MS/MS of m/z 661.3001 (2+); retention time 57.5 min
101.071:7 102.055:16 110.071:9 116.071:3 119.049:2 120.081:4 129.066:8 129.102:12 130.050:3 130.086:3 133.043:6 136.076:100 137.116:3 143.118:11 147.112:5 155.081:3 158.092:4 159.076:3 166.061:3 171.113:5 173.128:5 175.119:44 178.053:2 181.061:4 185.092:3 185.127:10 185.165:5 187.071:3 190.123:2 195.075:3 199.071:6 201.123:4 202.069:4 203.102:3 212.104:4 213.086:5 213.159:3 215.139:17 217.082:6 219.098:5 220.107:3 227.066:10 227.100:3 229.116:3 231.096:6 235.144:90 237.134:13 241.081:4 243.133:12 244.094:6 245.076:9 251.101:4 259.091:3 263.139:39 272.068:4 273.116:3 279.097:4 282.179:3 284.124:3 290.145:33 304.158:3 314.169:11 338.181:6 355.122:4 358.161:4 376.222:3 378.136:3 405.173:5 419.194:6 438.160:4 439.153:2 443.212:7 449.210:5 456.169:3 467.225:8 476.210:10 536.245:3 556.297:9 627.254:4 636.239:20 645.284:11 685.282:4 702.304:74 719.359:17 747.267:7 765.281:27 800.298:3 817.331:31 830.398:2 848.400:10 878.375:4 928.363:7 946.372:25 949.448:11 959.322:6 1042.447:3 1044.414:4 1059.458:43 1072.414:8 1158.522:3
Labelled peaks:
175.119: y1 +R
290.145: y2 +D
645.284: y5 +PEE
702.304: y6 +G
817.331: y7 +D
946.372: y8 +E
1059.458: y9 +L
1158.522: y10 +V
263.139: b2 +YV
376.222: b3 +L
158.092: y1-NH3
273.116: y2-NH3
685.282: y6-NH3
800.298: y7-NH3
928.363: y8-H2O
235.144: a2
155.081: internal GP
185.165: internal VL-CO
213.159: internal VL
215.139: internal LE-CO
217.082: internal ED-CO
227.066: internal ED-H2O
227.100: internal PE
231.096: internal EE-CO
241.081: internal EE-H2O
243.133: internal LE
245.076: internal ED
259.091: internal EE
284.124: internal GPE
358.161: internal LED
102.055: imm E
136.076: imm Y
Best match: YVLEDGPEEDR (99%)
Mods: none
Elemental formula: C56H84N14O23
Calculated mass: 1320.5834 Da
Mass error: +1.7 ppm
Share of listed intensity explained: 60%
Bond coverage: 8 of 10
Protein match: Tubulin-specific chaperone E (TBCE, Q15813)

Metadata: The sample was prepared from Homo sapiens. Sample details: material: breast tumour tissue (FFPE) spiked with super-SILAC mix. Digested with trypsin. The technique used to fragment the peptides was HCD.